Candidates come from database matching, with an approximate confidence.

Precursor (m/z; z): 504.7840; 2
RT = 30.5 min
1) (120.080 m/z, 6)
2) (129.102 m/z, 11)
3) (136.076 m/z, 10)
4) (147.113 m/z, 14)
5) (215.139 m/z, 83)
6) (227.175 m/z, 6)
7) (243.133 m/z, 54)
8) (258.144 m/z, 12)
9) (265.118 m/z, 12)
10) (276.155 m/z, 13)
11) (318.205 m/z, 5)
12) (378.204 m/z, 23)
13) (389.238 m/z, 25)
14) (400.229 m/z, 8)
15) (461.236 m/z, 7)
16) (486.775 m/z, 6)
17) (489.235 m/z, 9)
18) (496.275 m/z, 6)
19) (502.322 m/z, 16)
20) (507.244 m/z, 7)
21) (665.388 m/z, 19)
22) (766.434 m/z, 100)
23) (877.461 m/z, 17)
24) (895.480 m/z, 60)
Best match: IETYLLEK, probability 0.99
Molecular formula: C47H77N9O15 | Calculated monoisotopic mass: 1007.5539 Da | Mass error: -0.5 ppm | Share of listed intensity explained: 94% | Bond coverage: 7 of 7 | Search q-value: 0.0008 | Specificity: one end was not made by the enzyme
Ions assigned:
766.43  y6
215.14  a2
895.48  y7
243.13  b2
389.24  y3
378.20  int(TYL)
665.39  y5
877.46  y7-H2O
502.32  y4
147.11  y1
276.16  y2
258.14  y2-H2O
265.12  int(TY)
129.10  y1-H2O
136.08  Y immonium
489.24  b4-H2O
507.24  b4
227.18  int(LL)
496.28  prec-NH3++

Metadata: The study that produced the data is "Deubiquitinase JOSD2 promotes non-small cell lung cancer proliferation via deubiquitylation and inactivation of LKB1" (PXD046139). Taxon: Homo sapiens. Recorded for this sample: material: cell lysate affinity pull-down. Enzyme used for proteolysis: trypsin. Instrument and fragmentation method: Q Exactive Plus, HCD.